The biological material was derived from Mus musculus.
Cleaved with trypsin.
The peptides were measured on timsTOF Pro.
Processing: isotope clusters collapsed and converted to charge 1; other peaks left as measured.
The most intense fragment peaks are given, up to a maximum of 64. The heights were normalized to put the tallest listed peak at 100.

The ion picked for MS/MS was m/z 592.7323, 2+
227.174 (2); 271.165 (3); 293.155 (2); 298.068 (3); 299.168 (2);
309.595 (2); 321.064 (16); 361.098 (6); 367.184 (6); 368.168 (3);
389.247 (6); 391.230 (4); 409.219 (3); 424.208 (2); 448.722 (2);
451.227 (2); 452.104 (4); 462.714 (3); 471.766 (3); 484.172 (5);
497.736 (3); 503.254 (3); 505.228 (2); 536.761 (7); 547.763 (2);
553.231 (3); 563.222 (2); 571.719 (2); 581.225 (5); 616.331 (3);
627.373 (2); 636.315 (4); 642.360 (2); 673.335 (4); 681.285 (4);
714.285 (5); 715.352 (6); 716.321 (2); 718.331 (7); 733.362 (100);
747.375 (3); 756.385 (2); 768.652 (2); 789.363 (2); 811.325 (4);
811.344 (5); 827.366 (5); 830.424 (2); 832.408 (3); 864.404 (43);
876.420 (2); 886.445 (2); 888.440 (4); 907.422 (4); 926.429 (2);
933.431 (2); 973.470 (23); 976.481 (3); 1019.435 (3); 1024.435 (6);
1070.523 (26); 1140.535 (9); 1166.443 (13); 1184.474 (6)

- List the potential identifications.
  C(+57.02)C(+57.02)MPSC(+57.02)TLR
Certainty: 99%

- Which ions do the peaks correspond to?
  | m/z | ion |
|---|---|
| 733.362 | y6 |
| 864.404 | y7 |
| 321.064 | b2 |
| 715.352 | y6-H2O |
| 389.247 | y3 |
| 1024.435 | y8 |
| 367.184 | y6^2 |
| 636.315 | y5 |
| 452.104 | b3 |
| 716.321 | y6-NH3 |

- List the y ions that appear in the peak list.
  y3, y5, y6, y7 and y8.

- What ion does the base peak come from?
  Identity of m/z 733.362: y6 - the last 6 residues (PSCTLR), charge 1+.

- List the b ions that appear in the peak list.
  b2 and b3.